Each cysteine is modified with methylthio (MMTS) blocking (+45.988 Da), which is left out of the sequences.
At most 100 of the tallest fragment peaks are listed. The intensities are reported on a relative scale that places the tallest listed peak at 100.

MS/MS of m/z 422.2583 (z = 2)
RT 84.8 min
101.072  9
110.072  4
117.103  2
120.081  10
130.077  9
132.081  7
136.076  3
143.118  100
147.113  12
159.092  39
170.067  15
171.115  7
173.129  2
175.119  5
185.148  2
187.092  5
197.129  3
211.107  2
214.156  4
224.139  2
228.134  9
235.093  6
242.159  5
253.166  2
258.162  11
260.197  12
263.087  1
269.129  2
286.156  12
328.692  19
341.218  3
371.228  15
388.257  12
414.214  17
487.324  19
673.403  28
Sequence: GIWVQLK
Confidence: 99%
Mods: none
Calculated mass: 842.5014 Da
Share of listed intensity explained: 78%
Backbone bonds with an ion: 5 of 6
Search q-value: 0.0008
Precursor neutral mass: 842.502 Da
Interpreted peaks: {"imm Q": 101.072, "a2": 143.118, "y1": 147.113, "imm W": 159.092, "b2": 171.115, "internal-VQ": 228.134, "internal-WV-CO": 258.162, "y2": 260.197, "internal-WV": 286.156, "y5-NH3^2+": 328.692, "internal-VQL": 341.218, "y3-NH3": 371.228, "y3": 388.257, "internal-WVQ": 414.214, "y4": 487.324, "y5": 673.403}

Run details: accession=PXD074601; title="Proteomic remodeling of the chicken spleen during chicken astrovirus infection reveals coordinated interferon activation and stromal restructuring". Taxon: Gallus gallus. Recorded for this sample: strain: specific-pathogen-free White Leghorn; material: spleen; time: 4 days post-infection. Enzyme used for proteolysis: trypsin. Run on Q Exactive.